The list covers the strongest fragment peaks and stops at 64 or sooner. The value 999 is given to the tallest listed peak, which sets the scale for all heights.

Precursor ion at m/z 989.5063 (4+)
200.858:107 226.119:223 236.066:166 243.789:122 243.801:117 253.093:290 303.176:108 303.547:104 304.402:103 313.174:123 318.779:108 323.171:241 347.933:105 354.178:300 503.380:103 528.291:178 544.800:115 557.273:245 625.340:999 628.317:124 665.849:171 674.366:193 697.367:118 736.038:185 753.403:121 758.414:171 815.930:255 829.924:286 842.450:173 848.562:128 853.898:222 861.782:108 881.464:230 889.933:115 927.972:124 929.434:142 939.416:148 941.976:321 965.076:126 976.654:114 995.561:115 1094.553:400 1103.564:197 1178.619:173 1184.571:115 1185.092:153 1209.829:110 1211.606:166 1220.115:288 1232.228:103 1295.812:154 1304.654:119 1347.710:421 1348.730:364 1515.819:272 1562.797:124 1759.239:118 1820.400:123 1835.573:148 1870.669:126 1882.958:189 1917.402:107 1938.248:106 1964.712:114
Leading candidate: DHPPTLPLQQHQHQPQPPQYAPAPQQLQQPPQQR isolated at M+1
Probability correct: 0.90
Backbone bonds with an ion: 10 of 33 | Protein: GRB2-related adapter protein 2 (GRAP2, O75791) | Position in protein: 188-221 | Organism: Homo sapiens | Precursor neutral mass: 3953.996 Da (M+1 peak) | Order taken from the database: D1-H2, P3-Q16, P17-Y20, P22-A23, P24-L27, P31-Q32, Q33-R34
Peak assignments: 226.119 int QP, 253.093 b2, 303.176 y2, 313.174 y5^2+, 323.171 int PQP, 354.178 int QPQ, 528.291 y4, 557.273 int PPQYA, 625.340 y5, 628.317 b16^3+, 665.849 y11-NH3^2+, 674.366 y11^2+, 753.403 y6, 758.414 y13^2+, 881.464 y7, 941.976 b16^2+, 1094.553 b19-NH3^2+, 1184.571 b20^2+, 1211.606 b21-NH3^2+, 1220.115 b21^2+, 1347.710 y11, 1515.819 y13, 1882.958 b16

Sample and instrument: Taxonomy: Homo sapiens. Sample details: clinical group: histologically normal; time: adult; material: platelets; extract: SDS-PAGE gel protein fractionation; method: gel fractionation, LTQ Orbitrap Elite; fraction: 20. The spectra were recorded with HCD fragmentation.